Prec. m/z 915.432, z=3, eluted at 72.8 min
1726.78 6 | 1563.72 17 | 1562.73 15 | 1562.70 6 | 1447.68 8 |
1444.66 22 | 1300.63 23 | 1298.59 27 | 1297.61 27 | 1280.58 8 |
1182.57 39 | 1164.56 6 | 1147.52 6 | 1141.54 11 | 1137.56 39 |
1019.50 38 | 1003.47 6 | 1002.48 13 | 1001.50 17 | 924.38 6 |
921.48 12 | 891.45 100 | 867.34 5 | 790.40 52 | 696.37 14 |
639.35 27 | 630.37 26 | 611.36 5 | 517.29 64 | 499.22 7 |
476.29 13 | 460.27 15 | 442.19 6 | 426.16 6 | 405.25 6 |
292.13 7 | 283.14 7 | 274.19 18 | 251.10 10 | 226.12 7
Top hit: KLYAYGPQTDYFDYQTC[Carbamidomethyl]IGWVR, 99%
Matched intensity: 84%
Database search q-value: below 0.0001
Protein's organism: Sordaria macrospora
What each peak is: 226.12 [internal PQ] | 274.19 [y2] | 283.14 [internal GPQ] | 292.13 [internal YQ] | 405.25 [b3] | 426.16 [internal DYF] | 442.19 [internal PQTD] | 460.27 [y3] | 476.29 [b4] | 517.29 [y4] | 611.36 [a5] | 630.37 [y5] | 639.35 [b5] | 696.37 [b6] | 790.40 [y6] | 891.45 [y7] | 921.48 [b8] | 1001.50 [y8-18] | 1002.48 [y8-17] | 1019.50 [y8] | 1137.56 [b10] | 1164.56 [y9-18] | 1182.57 [y9] | 1280.58 [y10-17] | 1297.61 [y10] | 1300.63 [b11] | 1444.66 [y11] | 1447.68 [b12] | 1562.70 [b13]

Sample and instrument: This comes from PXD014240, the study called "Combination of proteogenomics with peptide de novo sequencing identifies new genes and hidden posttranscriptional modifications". Sample from Sordaria macrospora. Proteins were digested with trypsin.